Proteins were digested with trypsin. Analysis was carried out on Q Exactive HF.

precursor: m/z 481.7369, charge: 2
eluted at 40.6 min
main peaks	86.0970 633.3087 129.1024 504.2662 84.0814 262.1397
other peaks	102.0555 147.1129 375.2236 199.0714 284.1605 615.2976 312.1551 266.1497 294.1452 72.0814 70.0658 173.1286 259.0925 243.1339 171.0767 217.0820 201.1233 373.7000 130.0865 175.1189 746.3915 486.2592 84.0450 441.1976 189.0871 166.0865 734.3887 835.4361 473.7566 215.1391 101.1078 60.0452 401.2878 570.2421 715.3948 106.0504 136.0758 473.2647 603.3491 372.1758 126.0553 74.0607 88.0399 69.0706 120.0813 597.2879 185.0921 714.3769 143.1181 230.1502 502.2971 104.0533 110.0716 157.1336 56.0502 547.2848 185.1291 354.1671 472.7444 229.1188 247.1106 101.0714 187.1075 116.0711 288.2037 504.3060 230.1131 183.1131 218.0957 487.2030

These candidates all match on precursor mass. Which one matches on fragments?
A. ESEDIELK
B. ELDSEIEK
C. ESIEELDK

The peptide is ESIEELDK (C).

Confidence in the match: 99%
Assignments: 86.0970 = immonium L/I, 633.3087 = y5, 129.1024 = y1-H2O, 504.2662 = y4, 84.0814 = immonium K-NH3, 262.1397 = y2, 102.0555 = a1, 147.1129 = y1, 375.2236 = y3, 199.0714 = b2-H2O, 615.2976 = y5-H2O, 312.1551 = b3-H2O, 173.1286 = int. SI-CO, 259.0925 = int. EE, 243.1339 = int. IE, 217.0820 = b2, 201.1233 = int. SI, 373.7000 = y6²⁺, 130.0865 = y1-NH3, 746.3915 = y6, 486.2592 = y4-H2O, 84.0450 = immonium E-H2O, 441.1976 = b4-H2O, 189.0871 = a2, 215.1391 = int. IE-CO, 101.1078 = immonium K, 60.0452 = immonium S, 570.2421 = b5-H2O, 372.1758 = int. IEE, 88.0399 = immonium D, 354.1671 = int. IEE-H2O, 229.1188 = int. LD, 183.1131 = int. SI-H2O, 487.2030 = int. EELD